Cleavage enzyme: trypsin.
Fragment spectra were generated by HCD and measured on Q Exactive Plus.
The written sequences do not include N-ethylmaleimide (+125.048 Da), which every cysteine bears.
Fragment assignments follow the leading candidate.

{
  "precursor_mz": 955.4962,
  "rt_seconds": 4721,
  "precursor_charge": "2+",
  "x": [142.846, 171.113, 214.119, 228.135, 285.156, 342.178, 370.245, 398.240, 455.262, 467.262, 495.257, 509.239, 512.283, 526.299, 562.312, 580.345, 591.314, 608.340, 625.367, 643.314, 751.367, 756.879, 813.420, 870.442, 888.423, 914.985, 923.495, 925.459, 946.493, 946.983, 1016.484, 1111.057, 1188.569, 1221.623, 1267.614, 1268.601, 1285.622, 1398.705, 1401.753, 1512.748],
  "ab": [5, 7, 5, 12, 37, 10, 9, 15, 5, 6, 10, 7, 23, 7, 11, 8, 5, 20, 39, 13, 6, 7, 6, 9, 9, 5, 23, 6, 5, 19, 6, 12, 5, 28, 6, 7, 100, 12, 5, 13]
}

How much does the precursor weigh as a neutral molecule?
Mass (neutral) 1908.978 Da, computed as (m/z − 1.00728) × 2.

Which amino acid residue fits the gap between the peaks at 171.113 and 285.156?
Gap of 114.043 observed, consistent with residue mass 114.043 for asparagine (N).

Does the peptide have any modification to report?
Yes, oxidation on M15.

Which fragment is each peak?
171.11 (b2), 214.12 (internal VN), 228.14 (internal NL), 285.16 (b3), 342.18 (internal NLN), 370.25 (a4), 398.24 (b4), 455.26 (internal NLNL), 495.26 (b5-NH3), 509.24 (y4), 512.28 (b5), 608.34 (b6-NH3), 625.37 (b6), 643.31 (y11++), 751.37 (y6), 756.88 (y13++), 813.42 (y14++), 870.44 (y15++), 888.42 (y7), 923.50 (precursor-CH4SO++), 946.49 (precursor-H2O++), 946.98 (precursor-NH3++), 1016.48 (y8), 1188.57 (y10), 1221.62 (y11-CH4SO), 1267.61 (y11-H2O), 1268.60 (y11-NH3), 1285.62 (y11), 1398.71 (y12), 1401.75 (b13), 1512.75 (y13)

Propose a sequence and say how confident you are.
AVNLNLPTAQHELNM(+15.99)TK
Match probability: 99%

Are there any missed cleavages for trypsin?
No, none.